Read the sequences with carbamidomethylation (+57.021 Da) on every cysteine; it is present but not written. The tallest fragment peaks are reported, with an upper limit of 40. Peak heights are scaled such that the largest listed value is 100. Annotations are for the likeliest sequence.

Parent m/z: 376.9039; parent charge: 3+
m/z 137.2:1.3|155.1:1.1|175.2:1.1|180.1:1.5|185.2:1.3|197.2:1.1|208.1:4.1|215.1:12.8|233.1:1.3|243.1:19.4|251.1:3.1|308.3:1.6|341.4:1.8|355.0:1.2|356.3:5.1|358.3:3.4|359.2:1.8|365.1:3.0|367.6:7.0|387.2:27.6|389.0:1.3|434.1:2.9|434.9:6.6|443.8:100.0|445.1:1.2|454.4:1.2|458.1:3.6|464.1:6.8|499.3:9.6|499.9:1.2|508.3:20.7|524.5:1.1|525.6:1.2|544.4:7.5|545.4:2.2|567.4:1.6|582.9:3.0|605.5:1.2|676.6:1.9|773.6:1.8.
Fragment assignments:
  215.1 a2
  243.1 b2
  356.3 b3
  387.2 y7(2+) or y3-NH3
  434.9 y8-H2O(2+)
  443.8 y8(2+)
  499.3 y9-H2O(2+)
  508.3 y9(2+)
Sequence: LELPASNIK[Label:13C(6)15N(2)]K[Label:13C(6)15N(2)]
Posterior probability: 0.99
PTMs: a heavy SILAC label on K9 and a heavy SILAC label on K10
Molecular formula: C38[13C]12H89N9[15N]4O15
Precursor mass error: +1.2 ppm
Share of listed intensity explained: 73%
Cleavages seen: 3 of 9
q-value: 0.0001
Protein: Small ribosomal subunit protein uS8 (rpsH, A6QJ78)
Protein's organism: Staphylococcus aureus

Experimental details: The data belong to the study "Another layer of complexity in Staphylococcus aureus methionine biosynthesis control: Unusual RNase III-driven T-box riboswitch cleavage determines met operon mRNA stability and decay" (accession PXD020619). Sample origin: Staphylococcus aureus subsp. aureus str. Newman. Peptides were generated by digestion with trypsin. These are CID spectra. Low-resolution MS/MS; allow 0.5 m/z on fragment masses.